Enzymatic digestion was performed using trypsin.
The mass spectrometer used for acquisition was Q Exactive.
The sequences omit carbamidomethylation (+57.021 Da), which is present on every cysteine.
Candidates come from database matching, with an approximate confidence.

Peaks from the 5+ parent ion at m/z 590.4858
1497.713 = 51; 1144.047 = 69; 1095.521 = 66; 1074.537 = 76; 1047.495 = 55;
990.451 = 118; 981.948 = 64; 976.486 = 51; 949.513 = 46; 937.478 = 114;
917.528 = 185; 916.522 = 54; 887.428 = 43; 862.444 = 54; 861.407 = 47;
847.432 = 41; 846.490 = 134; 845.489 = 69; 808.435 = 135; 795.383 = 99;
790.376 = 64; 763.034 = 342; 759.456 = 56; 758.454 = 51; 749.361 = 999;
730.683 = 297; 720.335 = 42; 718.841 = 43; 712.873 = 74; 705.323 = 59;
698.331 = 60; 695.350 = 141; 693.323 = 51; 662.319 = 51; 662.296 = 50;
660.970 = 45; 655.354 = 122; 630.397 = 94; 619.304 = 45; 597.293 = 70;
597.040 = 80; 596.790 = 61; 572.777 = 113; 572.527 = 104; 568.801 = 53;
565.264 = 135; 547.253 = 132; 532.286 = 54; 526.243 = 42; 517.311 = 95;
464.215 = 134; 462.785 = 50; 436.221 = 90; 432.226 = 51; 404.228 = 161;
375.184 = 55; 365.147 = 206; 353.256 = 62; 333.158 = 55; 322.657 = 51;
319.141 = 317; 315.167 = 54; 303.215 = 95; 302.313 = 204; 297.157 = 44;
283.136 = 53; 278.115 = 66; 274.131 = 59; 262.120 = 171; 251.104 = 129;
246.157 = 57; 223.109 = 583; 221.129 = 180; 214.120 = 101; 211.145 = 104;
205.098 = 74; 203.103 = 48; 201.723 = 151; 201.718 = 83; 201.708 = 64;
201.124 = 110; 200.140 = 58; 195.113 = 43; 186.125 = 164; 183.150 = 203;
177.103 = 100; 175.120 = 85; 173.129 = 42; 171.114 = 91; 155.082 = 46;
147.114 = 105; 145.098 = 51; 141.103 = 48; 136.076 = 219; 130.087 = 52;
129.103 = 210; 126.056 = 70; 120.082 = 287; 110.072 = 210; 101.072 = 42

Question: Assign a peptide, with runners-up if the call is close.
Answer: SYNVTPPPIEESHPYYHEIYNDRK, near certain

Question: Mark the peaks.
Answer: 110.072 [Imm-H], 129.103 [y1-H2O], 130.087 [y1-NH3], 136.076 [Imm-Y], 147.114 [y1], 173.129 [VT-CO internal], 183.150 [PI-CO internal], 186.125 [NV-CO internal], 195.113 [PP internal], 201.124 [VT internal], 211.145 [PI internal], 214.120 [NV internal], 223.109 [a2], 251.104 [b2], 278.115 [YN internal], 297.157 [NVT-H2O internal], 303.215 [y2], 315.167 [NVT internal], 365.147 [b3], 436.221 [a4], 464.215 [b4], 532.286 [y4], 547.253 [b5-H2O], 565.264 [b5], 619.304 [y9++], 662.319 [b6], 693.323 [PIEESH internal], 695.350 [y5], 698.331 [y16+++], 730.683 [y17+++], 749.361 [y11++], 763.034 [y18+++], 795.383 [y19+++], 808.435 [y6], 861.407 [y13++], 937.478 [y7], 981.948 [y15-NH3++], 990.451 [y15++], 1074.537 [y8], 1095.521 [y17++], 1144.047 [y18++], 1497.713 [y11]

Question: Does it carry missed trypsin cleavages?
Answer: After R23; 1 in total.

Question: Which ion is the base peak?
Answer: It is y11++ at m/z 749.361: the last 11 residues (PYYHEIYNDRK), charge 2+.

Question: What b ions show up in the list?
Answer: b2, b3, b4, b5 and b6.

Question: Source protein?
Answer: Bisphosphoglycerate mutase (BPGM, Q3T014), residues 118 to 141 (shared; other genes: 2).